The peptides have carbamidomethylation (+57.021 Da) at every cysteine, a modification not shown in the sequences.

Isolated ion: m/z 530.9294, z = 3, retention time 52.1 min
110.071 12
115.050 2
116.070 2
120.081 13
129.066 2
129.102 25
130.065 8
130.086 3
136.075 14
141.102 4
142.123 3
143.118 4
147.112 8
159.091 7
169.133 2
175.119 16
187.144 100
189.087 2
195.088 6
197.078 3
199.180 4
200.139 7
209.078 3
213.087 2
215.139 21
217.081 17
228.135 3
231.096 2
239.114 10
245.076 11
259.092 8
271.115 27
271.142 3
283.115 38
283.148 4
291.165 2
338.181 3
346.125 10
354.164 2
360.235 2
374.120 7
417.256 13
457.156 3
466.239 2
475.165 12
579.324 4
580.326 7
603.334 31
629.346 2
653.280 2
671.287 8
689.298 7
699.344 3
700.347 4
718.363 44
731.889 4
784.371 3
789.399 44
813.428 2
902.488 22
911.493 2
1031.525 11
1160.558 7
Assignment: TLTDEELADWK[+114.0429]R
ID confidence: 0.99
Chemical formula: C68H107N19O25 | Mass error: -1.4 ppm | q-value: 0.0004 | Organism: Mus musculus | Order not fixed by the main ion series: T1-L2, T3-D4
Labelled peaks:
110.071 12 unknown
115.050 2 unknown
116.070 2 unknown
120.081 13 unknown
129.066 2 unknown
129.102 25 unknown
130.065 8 unknown
130.086 3 unknown
136.075 14 unknown
141.102 4 unknown
142.123 3 unknown
143.118 4 unknown
147.112 8 unknown
159.091 7 imm. W
169.133 2 unknown
175.119 16 y1
187.144 100 a2
189.087 2 int. TD-CO
195.088 6 unknown
197.078 3 unknown
199.180 4 unknown
200.139 7 unknown
209.078 3 unknown
213.087 2 unknown
215.139 21 b2
217.081 17 int. TD
228.135 3 unknown
231.096 2 int. EE-CO
239.114 10 unknown
245.076 11 int. DE
259.092 8 int. EE
271.115 27 unknown
271.142 3 unknown
283.115 38 unknown
283.148 4 unknown
291.165 2 unknown
338.181 3 unknown
346.125 10 int. TDE
354.164 2 unknown
360.235 2 unknown
374.120 7 int. DEE
417.256 13 y2
457.156 3 unknown
466.239 2 unknown
475.165 12 int. TDEE
579.324 4 unknown
580.326 7 unknown
603.334 31 y3
629.346 2 unknown
653.280 2 unknown
671.287 8 b6-H2O
689.298 7 b6
699.344 3 unknown
700.347 4 y4-H2O
718.363 44 y4
731.889 4 unknown
784.371 3 b7-H2O
789.399 44 y5
813.428 2 unknown
902.488 22 y6
911.493 2 unknown
1031.525 11 y7
1160.558 7 y8

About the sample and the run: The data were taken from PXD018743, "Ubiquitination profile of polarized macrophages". The material is from Mus musculus. Proteins were digested with trypsin. Tandem mass spectra were obtained on Q Exactive by means of HCD fragmentation.